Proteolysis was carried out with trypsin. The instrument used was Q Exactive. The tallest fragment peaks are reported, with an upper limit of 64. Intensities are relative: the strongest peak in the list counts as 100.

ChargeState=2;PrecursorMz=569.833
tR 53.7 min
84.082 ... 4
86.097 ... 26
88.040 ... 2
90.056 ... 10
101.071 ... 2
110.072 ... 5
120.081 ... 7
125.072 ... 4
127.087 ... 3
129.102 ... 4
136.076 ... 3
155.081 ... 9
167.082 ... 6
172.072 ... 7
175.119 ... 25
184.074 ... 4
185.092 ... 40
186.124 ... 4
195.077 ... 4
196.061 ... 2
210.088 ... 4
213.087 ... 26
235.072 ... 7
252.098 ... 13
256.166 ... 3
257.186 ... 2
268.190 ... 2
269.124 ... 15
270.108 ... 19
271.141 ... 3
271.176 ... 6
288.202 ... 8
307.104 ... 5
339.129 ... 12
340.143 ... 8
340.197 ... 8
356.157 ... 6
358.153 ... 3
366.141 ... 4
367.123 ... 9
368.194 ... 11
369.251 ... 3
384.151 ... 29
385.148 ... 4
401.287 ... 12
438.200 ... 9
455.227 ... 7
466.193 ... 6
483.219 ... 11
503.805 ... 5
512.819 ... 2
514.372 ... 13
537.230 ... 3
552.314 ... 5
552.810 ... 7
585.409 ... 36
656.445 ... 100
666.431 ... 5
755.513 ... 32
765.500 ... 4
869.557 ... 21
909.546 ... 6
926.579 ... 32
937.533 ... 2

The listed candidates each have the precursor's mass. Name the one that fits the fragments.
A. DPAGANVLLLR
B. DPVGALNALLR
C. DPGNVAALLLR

Candidate C.

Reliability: high, 99%
Peak assignments: 86.097 = immonium L/I, 88.040 = a1, 127.087 = int PG-CO, 155.081 = int PG, 172.072 = int GN, 175.119 = y1, 185.092 = a2, 195.077 = b2-H2O, 213.087 = b2, 252.098 = b3-H2O, 256.166 = int AAL, 269.124 = int PGN, 270.108 = b3, 271.141 = int GNV, 271.176 = y2-NH3, 288.202 = y2, 356.157 = a4, 366.141 = b4-H2O, 367.123 = b4-NH3, 368.194 = int PGNV, 369.251 = int AALL, 384.151 = b4, 401.287 = y3, 455.227 = a5, 466.193 = b5-NH3, 483.219 = b5, 503.805 = y10-NH3²⁺, 514.372 = y4, 537.230 = b6-NH3, 585.409 = y5, 656.445 = y6, 755.513 = y7, 869.557 = y8, 909.546 = y9-NH3, 926.579 = y9